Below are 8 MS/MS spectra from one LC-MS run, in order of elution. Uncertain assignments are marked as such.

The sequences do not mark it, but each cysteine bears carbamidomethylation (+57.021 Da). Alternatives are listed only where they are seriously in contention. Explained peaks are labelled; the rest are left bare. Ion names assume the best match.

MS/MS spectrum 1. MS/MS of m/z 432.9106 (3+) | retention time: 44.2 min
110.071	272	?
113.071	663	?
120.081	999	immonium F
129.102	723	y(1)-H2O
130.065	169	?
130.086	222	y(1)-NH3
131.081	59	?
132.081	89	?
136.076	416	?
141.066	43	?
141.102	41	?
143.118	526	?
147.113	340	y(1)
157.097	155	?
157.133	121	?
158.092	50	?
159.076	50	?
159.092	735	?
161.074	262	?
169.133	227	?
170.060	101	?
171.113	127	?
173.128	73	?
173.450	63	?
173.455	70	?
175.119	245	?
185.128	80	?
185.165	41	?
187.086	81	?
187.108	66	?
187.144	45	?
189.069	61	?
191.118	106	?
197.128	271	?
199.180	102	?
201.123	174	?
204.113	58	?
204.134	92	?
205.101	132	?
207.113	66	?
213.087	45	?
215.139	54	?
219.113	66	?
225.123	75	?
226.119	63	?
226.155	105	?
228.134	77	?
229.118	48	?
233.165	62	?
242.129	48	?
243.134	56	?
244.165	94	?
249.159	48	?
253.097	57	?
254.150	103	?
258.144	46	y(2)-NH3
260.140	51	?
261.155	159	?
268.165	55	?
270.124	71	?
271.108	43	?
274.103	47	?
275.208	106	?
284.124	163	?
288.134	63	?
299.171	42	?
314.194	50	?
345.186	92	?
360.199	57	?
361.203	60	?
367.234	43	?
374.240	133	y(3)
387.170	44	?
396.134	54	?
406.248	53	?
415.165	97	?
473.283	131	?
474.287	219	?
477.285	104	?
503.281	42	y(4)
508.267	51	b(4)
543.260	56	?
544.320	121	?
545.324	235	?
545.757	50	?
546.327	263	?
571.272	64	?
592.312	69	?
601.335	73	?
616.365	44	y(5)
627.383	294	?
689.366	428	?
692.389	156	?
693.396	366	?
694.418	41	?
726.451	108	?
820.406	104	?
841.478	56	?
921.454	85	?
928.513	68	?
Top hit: RFFGTALEVQK with an M+1 precursor
ID confidence: 75%

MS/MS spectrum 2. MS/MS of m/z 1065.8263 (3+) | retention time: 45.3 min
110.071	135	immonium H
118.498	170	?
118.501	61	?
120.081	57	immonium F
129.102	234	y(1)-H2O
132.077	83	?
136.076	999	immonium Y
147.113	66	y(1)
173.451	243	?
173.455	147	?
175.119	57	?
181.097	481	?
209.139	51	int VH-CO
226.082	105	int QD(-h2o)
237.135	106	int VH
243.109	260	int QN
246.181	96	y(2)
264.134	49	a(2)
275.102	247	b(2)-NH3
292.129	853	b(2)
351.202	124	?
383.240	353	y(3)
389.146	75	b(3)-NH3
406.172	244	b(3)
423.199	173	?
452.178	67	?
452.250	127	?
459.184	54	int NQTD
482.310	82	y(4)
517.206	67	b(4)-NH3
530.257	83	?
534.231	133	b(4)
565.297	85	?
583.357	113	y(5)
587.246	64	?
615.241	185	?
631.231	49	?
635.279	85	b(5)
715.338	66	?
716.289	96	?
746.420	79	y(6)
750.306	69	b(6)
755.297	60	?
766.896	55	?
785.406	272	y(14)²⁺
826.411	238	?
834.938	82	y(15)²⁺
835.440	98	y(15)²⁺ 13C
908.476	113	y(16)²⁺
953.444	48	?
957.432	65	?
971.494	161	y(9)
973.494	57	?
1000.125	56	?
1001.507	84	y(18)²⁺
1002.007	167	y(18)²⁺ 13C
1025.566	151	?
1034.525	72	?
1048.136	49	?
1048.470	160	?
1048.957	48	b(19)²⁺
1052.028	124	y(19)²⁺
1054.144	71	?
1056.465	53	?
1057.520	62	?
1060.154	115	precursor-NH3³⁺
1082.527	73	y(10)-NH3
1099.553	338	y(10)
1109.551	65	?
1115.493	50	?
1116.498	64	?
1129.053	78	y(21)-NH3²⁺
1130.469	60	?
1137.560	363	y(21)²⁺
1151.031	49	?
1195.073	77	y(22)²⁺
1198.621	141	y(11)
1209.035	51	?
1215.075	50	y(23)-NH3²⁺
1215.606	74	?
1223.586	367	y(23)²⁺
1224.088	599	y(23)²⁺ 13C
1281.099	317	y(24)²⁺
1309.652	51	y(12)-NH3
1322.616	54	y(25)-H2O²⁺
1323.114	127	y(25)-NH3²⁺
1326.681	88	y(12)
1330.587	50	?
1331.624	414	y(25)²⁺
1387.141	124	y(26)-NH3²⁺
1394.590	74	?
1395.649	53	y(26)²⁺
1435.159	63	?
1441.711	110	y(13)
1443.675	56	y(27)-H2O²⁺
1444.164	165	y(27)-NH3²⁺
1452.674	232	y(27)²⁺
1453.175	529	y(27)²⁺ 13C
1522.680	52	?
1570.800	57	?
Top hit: YQNQTDGDGNTGEFVKDQVQD(-h2o)GAYTVHVK
ID confidence: 85%
Elemental formula: C137H203N39O50
Calculated monoisotopic mass: 3194.4541 Da
Error: +0.9 ppm
From protein: Porin (SMUL_3013, A0AA86DZD5)
Protein positions: 174-202
Protein's organism: Sulfurospirillum multivorans
Stretches of unproven order: Y1-Q2, G9-N10, G12-E13, D21-A23

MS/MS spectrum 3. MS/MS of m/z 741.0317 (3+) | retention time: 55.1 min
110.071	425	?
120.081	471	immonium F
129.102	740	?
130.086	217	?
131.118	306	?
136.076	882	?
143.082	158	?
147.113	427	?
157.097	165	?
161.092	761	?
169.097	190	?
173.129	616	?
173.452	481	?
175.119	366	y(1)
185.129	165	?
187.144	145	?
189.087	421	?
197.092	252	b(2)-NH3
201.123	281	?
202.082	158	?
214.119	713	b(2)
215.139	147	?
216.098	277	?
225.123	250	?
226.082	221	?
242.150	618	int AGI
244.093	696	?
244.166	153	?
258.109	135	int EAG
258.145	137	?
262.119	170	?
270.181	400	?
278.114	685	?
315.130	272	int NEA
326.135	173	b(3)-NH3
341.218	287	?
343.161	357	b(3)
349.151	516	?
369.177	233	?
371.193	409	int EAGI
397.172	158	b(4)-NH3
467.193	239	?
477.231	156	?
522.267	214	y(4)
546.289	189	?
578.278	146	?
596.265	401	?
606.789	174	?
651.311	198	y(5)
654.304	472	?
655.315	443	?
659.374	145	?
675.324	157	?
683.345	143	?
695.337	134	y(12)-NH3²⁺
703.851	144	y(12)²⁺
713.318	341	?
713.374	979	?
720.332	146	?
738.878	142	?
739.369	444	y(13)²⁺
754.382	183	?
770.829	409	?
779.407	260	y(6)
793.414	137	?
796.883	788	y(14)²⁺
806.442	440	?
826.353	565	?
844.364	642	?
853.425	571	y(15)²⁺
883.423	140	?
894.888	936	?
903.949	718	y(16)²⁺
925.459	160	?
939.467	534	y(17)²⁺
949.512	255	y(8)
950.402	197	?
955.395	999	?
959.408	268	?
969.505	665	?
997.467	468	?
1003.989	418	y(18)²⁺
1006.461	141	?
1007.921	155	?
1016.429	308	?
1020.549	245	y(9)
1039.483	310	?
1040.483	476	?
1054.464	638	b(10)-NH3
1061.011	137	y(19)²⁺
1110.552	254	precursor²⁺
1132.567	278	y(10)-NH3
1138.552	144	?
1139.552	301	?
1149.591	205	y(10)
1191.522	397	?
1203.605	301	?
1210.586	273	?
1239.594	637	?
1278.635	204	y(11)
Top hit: VNEATLDAQEEAGIKEAFER with an M+1 precursor
ID confidence: 99%
Elemental formula: C94H150N26O36
Calculated monoisotopic mass: 2219.0706 Da
From protein: D-alanine--D-alanine ligase (ddl, A0AA86DY36)
Protein positions: 250-269
Protein's organism: Sulfurospirillum multivorans
Stretches of unproven order: G13-I14, A17-E19

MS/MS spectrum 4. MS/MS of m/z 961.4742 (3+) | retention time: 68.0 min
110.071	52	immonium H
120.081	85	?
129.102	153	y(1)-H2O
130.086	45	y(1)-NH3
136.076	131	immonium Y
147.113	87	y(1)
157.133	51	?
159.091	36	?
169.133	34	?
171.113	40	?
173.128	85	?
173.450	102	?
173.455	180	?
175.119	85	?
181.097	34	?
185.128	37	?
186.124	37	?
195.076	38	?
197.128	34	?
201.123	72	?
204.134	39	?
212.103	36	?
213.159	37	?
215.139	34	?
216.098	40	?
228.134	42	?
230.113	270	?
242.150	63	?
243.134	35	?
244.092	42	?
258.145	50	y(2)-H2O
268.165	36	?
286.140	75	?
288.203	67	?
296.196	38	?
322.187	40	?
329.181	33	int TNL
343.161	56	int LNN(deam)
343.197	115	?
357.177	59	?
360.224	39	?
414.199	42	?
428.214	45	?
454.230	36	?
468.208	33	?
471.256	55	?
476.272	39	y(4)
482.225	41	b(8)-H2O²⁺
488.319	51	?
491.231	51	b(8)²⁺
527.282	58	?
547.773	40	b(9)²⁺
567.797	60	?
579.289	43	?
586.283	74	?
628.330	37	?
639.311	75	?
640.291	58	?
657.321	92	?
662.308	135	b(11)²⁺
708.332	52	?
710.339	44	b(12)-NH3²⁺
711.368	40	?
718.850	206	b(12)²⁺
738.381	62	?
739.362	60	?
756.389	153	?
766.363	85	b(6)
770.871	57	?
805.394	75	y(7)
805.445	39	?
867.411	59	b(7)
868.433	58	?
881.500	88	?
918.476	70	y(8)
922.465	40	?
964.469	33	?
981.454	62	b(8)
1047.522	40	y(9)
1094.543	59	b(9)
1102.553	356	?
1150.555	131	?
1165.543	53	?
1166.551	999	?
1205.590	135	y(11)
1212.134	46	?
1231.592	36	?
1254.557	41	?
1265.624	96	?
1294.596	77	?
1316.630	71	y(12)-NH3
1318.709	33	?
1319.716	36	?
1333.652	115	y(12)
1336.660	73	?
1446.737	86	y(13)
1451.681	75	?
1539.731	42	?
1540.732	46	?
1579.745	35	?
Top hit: HHQTYVTNLNN(deam)LIQGTELAEESLEK
ID confidence: 60%
Other possibilities: HHQTYVTNLN(deam)NLIQGTELAEESLEK [40%]
From protein: Superoxide dismutase (sodB, A0AA86AJV3)
Protein positions: 31-55
Protein's organism: Sulfurospirillum multivorans

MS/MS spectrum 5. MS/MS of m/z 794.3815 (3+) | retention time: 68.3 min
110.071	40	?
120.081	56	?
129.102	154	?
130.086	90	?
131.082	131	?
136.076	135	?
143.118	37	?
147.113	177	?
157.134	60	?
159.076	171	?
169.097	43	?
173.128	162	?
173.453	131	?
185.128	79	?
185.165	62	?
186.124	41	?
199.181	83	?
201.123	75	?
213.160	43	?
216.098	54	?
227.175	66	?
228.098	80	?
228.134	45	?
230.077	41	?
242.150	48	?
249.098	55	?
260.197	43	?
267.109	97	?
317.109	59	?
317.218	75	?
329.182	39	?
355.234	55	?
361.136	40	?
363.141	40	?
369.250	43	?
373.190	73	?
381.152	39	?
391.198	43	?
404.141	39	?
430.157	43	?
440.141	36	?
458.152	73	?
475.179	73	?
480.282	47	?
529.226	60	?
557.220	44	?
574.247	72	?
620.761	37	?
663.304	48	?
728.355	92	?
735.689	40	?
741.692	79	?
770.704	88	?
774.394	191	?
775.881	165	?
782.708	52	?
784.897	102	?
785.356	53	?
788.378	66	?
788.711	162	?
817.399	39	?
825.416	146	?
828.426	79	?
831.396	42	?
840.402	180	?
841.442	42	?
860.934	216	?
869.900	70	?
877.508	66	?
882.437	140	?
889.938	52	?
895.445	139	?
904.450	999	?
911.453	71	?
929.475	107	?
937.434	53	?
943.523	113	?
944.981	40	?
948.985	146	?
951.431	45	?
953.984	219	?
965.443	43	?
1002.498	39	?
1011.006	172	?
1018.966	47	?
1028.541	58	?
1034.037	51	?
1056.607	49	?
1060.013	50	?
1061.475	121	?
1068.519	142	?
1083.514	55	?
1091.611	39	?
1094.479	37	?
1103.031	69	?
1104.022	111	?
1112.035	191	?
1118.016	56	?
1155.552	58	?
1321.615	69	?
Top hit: no peptide assigned

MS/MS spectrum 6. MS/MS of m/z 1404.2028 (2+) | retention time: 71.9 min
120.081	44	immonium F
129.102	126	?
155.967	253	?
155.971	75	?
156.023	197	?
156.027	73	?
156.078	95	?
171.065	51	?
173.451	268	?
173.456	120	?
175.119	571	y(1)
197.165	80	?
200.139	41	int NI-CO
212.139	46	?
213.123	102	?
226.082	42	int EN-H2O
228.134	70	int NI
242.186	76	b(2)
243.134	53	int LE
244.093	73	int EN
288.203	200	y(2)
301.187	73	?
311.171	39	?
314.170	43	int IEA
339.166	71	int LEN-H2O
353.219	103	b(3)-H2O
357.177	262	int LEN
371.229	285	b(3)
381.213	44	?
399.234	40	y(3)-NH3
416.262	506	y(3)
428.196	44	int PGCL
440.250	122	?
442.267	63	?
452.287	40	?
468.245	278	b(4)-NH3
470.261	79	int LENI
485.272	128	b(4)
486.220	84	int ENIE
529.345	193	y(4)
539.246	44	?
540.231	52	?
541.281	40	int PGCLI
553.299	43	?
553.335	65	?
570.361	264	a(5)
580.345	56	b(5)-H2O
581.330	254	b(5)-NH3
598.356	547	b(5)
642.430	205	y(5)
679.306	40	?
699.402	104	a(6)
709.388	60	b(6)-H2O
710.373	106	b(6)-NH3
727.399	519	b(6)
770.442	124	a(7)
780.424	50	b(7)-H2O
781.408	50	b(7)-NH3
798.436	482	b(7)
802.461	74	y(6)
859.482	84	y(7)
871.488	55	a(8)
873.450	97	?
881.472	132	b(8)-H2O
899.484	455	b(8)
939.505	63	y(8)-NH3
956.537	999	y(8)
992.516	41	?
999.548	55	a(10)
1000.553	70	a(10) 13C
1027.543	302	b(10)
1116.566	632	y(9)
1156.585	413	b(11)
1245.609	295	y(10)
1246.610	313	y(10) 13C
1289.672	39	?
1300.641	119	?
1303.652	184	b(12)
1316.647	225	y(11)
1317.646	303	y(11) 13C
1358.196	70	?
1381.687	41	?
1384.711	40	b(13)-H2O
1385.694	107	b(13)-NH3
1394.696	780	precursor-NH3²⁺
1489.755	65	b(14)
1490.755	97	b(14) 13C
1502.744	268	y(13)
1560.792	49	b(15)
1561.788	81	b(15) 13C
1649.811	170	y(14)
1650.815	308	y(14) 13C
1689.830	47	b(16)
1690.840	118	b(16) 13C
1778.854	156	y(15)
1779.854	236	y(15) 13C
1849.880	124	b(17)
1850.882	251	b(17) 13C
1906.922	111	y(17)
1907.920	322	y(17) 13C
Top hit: KLENIEATGAEFVSAECPGCLIQLR with an M+2 precursor
ID confidence: 99%
Elemental formula: C120H197N33O40S2
Calculated monoisotopic mass: 2804.3837 Da
From protein: Oxidoreductase, YkgE/YkgF-like (SMUL_1318, A0AA86ALB8)
Protein positions: 660-684
Protein's organism: Sulfurospirillum multivorans
Stretches of unproven order: K1-L2, G9-A10, V13-S14

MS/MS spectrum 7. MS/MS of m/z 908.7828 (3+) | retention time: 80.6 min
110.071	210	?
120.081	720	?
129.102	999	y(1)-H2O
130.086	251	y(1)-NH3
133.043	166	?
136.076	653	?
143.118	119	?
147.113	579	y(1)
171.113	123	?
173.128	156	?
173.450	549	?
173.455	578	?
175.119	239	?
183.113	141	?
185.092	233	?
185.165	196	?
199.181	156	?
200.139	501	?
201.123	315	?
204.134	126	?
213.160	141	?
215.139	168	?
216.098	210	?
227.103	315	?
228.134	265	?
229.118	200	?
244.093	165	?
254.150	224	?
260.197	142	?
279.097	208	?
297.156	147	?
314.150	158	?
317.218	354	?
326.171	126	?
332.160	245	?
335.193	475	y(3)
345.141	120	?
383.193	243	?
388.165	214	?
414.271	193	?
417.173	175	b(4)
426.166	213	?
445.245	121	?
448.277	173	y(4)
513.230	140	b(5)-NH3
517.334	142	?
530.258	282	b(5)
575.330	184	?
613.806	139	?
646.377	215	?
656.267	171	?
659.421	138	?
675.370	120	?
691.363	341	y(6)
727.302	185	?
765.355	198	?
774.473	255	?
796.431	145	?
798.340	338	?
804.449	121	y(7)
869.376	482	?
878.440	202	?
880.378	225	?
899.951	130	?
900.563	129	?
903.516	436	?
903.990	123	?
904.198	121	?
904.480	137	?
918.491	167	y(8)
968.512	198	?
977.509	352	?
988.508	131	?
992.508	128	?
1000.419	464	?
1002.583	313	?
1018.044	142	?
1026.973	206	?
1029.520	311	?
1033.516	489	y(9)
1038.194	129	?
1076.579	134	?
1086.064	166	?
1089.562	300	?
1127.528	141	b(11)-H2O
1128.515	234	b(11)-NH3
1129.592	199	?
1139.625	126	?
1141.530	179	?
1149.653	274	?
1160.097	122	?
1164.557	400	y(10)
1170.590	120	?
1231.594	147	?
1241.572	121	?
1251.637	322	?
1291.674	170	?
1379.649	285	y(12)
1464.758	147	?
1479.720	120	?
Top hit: SSQNINESIATVVSQMDNINEISTK with an M+2 precursor
ID confidence: 90%
Elemental formula: C111H188N32O45S
Calculated monoisotopic mass: 2721.3127 Da
From protein: Methyl-accepting chemotaxis protein (SMUL_2844, A0AA86AQW1)
Protein positions: 487-511
Protein's organism: Sulfurospirillum multivorans
Stretches of unproven order: S1-N4, N6-V13, S14-Q15, N20-E21, S23-T24

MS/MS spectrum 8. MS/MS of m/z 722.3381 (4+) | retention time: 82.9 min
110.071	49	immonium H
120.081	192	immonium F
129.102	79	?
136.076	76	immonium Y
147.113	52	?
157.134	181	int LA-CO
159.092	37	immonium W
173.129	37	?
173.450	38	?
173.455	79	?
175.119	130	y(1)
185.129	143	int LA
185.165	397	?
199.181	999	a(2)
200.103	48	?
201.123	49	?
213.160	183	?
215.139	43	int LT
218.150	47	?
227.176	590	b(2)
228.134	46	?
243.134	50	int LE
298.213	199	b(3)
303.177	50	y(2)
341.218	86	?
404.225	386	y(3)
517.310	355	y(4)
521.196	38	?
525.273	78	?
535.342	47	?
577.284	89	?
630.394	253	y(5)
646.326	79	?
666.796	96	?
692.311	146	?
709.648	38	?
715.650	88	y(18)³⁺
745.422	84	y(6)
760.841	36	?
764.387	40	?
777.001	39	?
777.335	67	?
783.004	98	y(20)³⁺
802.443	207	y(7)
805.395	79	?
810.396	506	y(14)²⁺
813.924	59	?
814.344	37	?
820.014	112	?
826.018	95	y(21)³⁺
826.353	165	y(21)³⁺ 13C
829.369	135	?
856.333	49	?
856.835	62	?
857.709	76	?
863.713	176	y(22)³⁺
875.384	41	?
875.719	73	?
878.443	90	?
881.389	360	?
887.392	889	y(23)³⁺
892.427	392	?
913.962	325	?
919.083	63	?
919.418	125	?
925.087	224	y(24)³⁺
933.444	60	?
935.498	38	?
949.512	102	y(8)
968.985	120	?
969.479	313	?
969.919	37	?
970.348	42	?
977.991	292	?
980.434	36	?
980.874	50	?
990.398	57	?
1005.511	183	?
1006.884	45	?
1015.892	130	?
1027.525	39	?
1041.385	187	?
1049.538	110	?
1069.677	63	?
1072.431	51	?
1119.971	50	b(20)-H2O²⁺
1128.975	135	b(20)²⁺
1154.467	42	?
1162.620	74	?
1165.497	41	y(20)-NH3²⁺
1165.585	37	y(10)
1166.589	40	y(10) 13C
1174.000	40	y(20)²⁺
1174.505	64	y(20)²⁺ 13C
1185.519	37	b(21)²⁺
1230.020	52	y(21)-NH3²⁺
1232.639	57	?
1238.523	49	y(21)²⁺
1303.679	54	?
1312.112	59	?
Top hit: ILALESDWSVDHGPYSEFGDLLTQR plus a calcium ion in place of two protons (+37.947 Da), site not determined
ID confidence: 90%
From protein: Aldehyde oxidoreductase (SMUL_2101, A0AA86AMD8)
Protein positions: 476-500
Protein's organism: Sulfurospirillum multivorans

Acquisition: The study's record names Sulfurospirillum multivorans and Sulfurospirillum cavolei NBRC 109482. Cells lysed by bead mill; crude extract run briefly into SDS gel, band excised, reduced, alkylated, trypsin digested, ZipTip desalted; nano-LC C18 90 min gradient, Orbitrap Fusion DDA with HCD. The sample: material: cells; extract: crude extract, short SDS gel cleanup. The proteins were cleaved with trypsin. Precursors were fragmented using HCD; instrument: Orbitrap Fusion.